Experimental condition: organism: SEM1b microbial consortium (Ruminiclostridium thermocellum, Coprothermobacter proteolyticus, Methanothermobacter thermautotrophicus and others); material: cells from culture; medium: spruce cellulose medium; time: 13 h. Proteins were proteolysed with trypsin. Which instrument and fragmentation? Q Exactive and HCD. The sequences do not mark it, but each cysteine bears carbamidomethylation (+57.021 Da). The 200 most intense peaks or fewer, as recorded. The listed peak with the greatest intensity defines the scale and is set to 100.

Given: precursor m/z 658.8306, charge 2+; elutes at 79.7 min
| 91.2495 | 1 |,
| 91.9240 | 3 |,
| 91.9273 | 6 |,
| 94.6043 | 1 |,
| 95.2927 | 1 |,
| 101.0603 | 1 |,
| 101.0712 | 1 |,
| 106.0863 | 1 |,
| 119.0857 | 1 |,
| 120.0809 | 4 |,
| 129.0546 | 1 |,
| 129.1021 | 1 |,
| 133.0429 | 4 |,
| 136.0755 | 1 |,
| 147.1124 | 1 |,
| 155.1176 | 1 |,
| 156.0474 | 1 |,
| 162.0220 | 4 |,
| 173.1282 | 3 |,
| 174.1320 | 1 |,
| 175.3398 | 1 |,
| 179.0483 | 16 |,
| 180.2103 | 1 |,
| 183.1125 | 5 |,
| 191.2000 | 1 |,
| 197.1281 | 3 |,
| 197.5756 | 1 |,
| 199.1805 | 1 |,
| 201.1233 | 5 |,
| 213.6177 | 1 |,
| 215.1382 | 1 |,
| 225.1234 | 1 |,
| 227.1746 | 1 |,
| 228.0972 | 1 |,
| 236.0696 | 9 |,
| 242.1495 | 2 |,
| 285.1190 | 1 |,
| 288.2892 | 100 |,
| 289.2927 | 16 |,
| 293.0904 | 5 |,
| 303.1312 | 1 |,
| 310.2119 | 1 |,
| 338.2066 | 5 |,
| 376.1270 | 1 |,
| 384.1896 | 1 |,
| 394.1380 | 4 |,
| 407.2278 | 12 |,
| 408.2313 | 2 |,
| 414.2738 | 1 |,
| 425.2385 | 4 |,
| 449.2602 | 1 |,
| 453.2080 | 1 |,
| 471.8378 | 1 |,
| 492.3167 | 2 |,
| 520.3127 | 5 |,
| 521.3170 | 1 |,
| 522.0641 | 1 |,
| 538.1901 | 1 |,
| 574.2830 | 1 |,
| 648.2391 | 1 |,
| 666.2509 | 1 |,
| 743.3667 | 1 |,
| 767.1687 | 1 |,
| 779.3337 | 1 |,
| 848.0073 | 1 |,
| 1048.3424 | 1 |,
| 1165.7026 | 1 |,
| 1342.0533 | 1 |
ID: [-17.0265]-QIISILQGSTGGC
Match probability: 0.99
Alternative assignments: none
Elemental formula: C55H93N15O20S; Share of listed intensity explained: 30%; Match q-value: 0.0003; Source protein: TadZ-like receiver domain-containing protein (Cthe_1340, A3DF43); Organism: Acetivibrio thermocellus
What each peak is: y1 at 179.0483; y2 at 236.0696; y3 at 293.0904; y4 at 394.1380; y6 at 538.1901; y7 at 666.2509; y8 at 779.3337; b2 at 225.1234; b3 at 338.2066; b4 at 425.2385; y4-18 at 376.1270; y7-18 at 648.2391; b4-18 at 407.2278; b5-18 at 520.3127; a2 at 197.1281; a3 at 310.2119; internal-GSTG at 303.1312; imm. Q at 101.0712; imm. C(cam) at 133.0429; b4-18 isotope at 408.2313; b5-18 isotope at 521.3170